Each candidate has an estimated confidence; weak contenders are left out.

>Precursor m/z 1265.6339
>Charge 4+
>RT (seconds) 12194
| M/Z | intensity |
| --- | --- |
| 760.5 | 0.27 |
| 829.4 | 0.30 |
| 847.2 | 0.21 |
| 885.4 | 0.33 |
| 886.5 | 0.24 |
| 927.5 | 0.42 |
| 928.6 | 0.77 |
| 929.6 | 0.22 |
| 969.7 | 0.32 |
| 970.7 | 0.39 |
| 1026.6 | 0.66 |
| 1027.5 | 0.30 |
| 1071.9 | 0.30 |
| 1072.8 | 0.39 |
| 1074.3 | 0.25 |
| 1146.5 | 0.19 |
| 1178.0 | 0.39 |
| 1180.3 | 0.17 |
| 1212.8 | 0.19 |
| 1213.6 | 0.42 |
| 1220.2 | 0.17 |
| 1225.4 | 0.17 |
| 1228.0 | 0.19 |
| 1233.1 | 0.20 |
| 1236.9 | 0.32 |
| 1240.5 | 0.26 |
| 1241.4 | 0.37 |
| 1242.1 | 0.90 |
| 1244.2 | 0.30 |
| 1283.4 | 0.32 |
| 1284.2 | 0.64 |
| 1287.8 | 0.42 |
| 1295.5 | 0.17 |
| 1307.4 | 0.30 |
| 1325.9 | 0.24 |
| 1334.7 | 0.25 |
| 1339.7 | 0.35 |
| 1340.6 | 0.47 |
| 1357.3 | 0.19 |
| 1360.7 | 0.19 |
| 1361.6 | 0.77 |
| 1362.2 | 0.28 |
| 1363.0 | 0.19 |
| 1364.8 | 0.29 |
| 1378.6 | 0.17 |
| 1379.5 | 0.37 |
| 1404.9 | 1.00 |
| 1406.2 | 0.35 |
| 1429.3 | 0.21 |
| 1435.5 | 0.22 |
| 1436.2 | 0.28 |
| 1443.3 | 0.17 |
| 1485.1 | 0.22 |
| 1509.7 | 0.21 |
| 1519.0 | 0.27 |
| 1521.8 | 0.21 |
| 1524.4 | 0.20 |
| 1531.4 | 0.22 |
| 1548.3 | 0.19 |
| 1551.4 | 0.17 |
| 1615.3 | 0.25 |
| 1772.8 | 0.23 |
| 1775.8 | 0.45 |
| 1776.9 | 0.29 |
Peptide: [+229.1629]-TQEPAEPQK[+229.1629]DELLGFTDQSFSPEDAESLSVLSVVS[+79.9663]PDTAK[+229.1629]
Match confidence: good
Modified residues: a TMT 6/10/11-plex tag on the N-terminus, a TMT 6/10/11-plex tag on K9, phosphorylation on S35 and a TMT 6/10/11-plex tag on K40
Formula: C210[13C]12H352N48[15N]3O80P
Calculated monoisotopic mass: 5058.5095 Da
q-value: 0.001
Protein match: Microtubule-associated protein 1A (Map1a, Q9QYR6)
Location: 1113-1152
Order taken from the database: T1-A5, P7-L13, G14-F15, T16-Q18, F20-V30, S32-V33, P36-K40
Identified fragments:
mz,ion
760.5,y5
829.4,y6-H3PO4
885.4,b6
927.5,y6
928.6,y7-H3PO4
929.6,y7-H3PO4 isotope
969.7,b13²⁺
1026.6,y7
1027.5,y7 isotope
1071.9,b15²⁺
1212.8,y9
1241.4,p-H3PO4⁴⁺
1244.2,y21²⁺
1287.8,y22²⁺
1325.9,y10
1435.5,y35³⁺
1524.4,y26-H2O²⁺

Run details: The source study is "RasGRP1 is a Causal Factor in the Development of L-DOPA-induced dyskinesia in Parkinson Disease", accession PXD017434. This sample is of Mus musculus origin. The study asks how striatal RasGRP1 contributes to L-DOPA-induced dyskinesia in a 6-hydroxydopamine lesioned mouse model of Parkinson disease. Striatum from wild type and RasGRP1 knockout mice treated with L-DOPA was analysed by TMT-labelled phosphoproteomics, with both genotypes multiplexed in each plex. Conditions of this sample: material: striatum; treatment: L-DOPA; extract: phosphopeptide enrichment (Fe-NTA). Digest: trypsin. Acquired on Orbitrap Fusion with CID. Fragment tolerance: 0.5 m/z.